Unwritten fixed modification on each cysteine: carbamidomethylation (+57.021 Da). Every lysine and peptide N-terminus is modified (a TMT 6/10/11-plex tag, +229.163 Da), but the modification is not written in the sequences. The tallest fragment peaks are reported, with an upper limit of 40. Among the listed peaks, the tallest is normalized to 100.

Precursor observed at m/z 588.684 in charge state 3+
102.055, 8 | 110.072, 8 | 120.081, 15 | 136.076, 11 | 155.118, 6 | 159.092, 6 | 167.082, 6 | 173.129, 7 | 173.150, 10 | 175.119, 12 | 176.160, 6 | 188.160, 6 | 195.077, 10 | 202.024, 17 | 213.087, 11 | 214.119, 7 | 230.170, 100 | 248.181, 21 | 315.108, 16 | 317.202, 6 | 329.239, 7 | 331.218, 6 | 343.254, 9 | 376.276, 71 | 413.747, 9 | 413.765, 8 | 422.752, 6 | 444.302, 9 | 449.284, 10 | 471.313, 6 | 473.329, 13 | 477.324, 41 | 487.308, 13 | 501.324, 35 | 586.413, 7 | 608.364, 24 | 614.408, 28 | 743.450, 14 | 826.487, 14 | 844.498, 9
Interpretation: TLGIETVGGVMTK
Confidence: very high
Theoretical neutral mass: 1763.0269 Da | Matched intensity: 62% | Bond coverage: 9 of 12 | Protein: Heat shock protein 70 (EMIHUDRAFT_442092, R1F8P6) | Organism: Emiliania huxleyi | Termini: one end was not made by the enzyme | Stretches of unproven order: V7-V10
Assigned peaks:
- 102.055: imm E
- 214.119: internal-VGG
- 230.170: tag ion
- 331.218: b(1)
- 376.276: y(1)
- 444.302: b(2)
- 473.329: a(3)
- 477.324: y(2)
- 501.324: b(3)
- 586.413: a(4)
- 608.364: y(3)
- 614.408: b(4)
- 743.450: b(5)
- 826.487: b(6)-H2O
- 844.498: b(6)

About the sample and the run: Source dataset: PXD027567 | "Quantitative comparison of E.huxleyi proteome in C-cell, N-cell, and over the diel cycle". The sample material stems from Emiliania huxleyi. Proteolysis: trypsin. Fragmentation by HCD; spectra measured on Q Exactive HF.